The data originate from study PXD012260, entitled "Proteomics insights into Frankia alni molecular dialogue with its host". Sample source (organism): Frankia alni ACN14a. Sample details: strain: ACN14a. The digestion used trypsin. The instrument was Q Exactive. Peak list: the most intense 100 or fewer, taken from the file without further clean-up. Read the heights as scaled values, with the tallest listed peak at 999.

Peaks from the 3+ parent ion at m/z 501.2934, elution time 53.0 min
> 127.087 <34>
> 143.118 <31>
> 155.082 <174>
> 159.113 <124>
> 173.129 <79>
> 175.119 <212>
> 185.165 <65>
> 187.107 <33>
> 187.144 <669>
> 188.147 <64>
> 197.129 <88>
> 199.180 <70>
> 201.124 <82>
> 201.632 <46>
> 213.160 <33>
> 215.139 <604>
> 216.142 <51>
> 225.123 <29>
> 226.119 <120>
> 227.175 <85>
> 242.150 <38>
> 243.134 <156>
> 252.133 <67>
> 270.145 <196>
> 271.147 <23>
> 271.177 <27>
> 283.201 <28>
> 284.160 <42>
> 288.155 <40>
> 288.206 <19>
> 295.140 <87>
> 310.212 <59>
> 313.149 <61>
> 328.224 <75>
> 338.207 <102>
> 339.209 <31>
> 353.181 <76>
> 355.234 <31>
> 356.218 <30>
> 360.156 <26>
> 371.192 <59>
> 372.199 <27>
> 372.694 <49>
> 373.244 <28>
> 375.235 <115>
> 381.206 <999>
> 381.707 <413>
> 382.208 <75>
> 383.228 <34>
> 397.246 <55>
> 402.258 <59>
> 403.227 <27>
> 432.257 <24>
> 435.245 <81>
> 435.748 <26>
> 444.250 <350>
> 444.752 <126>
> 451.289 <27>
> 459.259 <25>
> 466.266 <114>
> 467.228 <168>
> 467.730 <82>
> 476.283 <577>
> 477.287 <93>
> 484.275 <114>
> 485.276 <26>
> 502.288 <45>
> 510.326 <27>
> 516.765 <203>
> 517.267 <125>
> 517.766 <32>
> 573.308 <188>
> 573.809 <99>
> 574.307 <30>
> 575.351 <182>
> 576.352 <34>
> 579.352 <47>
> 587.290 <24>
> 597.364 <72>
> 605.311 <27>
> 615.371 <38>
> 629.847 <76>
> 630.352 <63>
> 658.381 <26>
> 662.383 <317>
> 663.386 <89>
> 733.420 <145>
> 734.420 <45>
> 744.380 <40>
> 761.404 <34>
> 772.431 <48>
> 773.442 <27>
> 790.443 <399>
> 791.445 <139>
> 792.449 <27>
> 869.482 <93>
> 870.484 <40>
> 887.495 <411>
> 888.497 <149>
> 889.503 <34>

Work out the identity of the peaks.
y1 +R at 175.12; y2 +I at 288.21; y3 +S at 375.24; y4 +T at 476.28; y5 +V at 575.35; y6 +S at 662.38; y7 +A at 733.42; y8 +G at 790.44; y9 +P at 887.50; y9^2+ at 444.25; b2 +TL at 215.14; b3 +L at 328.22; b6 +SSI at 615.37; y2-NH3 at 271.18; y4-NH3 at 459.26; y8-H2O at 772.43; y9-H2O at 869.48; y9-H2O^2+ at 435.25; b2-H2O at 197.13; b3-H2O at 310.21; b4-H2O at 397.25; b5-H2O at 484.28; b6-H2O at 597.36; a2 at 187.14; internal-PG-CO at 127.09; internal-PG at 155.08; internal-SV-CO at 159.11; internal-LS-CO at 173.13; internal-SV at 187.11; internal-LL-CO at 199.18; internal-LS at 201.12; internal-PGA at 226.12; internal-LL at 227.18; internal-LSS-H2O at 270.15; internal-LSS at 288.16; internal-PGAS at 313.15; a2 isotope at 188.15; b2 isotope at 216.14; internal-LSS-H2O isotope at 271.15; y9-H2O^2+ isotope at 435.75; y9^2+ isotope at 444.75; y4 isotope at 477.29; b5-H2O isotope at 485.28; y5 isotope at 576.35; y6 isotope at 663.39; y7 isotope at 734.42; y8 isotope at 791.45; y8 2nd isotope at 792.45; y9-H2O isotope at 870.48; y9 isotope at 888.50; y9 2nd isotope at 889.50

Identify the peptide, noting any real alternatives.
1. TLLSSIPGASVTSIR: firm, 99%

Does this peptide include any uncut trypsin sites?
None were missed.

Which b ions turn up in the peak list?
b2, b3 and b6.